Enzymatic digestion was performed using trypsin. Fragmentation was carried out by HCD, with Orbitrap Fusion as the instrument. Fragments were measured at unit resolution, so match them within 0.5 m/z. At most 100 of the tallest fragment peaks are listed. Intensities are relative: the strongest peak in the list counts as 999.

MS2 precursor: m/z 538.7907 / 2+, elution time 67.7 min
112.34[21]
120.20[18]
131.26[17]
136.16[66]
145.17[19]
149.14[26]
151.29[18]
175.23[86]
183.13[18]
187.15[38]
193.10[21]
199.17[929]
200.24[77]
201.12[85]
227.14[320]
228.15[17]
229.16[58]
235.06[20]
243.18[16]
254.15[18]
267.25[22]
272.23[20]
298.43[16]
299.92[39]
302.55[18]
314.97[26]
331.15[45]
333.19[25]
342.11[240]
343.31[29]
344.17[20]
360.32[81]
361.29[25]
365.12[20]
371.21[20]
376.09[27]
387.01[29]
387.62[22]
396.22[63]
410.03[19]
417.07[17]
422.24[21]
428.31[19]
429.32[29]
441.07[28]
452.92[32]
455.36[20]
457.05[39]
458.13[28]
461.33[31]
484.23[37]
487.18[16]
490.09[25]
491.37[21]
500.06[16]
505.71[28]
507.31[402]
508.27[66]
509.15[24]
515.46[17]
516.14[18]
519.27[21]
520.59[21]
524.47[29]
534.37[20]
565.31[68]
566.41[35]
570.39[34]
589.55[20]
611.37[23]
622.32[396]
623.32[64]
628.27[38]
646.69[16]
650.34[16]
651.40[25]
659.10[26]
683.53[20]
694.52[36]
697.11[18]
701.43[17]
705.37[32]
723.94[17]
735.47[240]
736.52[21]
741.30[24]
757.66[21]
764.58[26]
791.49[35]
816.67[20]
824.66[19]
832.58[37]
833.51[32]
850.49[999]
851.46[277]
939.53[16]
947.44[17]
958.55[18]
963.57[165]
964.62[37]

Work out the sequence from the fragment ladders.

A neutral mass of 1075.567 Da follows from the precursor at m/z 538.7907 with charge 2+.

y series read C-terminus first; origin at water plus a proton (19.018):
y1 175.23: +156.21 = R
y3 360.32: +185.09 = possibly A + N, or G + K/Q (order not shown)
y4 507.31: +146.99 = F
y5 622.32: +115.01 = D
y6 735.47: +113.15 = L/I
y7 850.49: +115.02 = D
y8 963.57: +113.08 = L/I
MH+ minus the last y ion: 113.00 = L/I

In the b series, reading runs from the N-terminus and begins at a proton (1.007):
b2 227.14: +226.13 = possibly E + P, or L/I + L/I (order not shown)
b ion 570.39: +343.25 = a stretch that the mass alone does not identify

Combined: LLDLDF{185.09}R. These steps give only the mass of each gap. Mass does not tell L from I, so L stands for either.

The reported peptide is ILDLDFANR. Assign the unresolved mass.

AN weighs 185.080, for the gap of 185.09.
The peptide's calculated mass is 1075.566 Da.

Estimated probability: 0.99
Fragment matches: y1 = 175.23, a2 = 199.17, b2 = 227.14, y2-17 = 272.23, b3 or y3-18 = 342.11, y3 = 360.32, y3 13C = 361.29, y4 = 507.31, y4 13C = 508.27, b5 = 570.39, y5 = 622.32, y5 13C = 623.32, y6 = 735.47, y6 13C = 736.52, y7 = 850.49, y7 13C = 851.46, y8 = 963.57, y8 13C = 964.62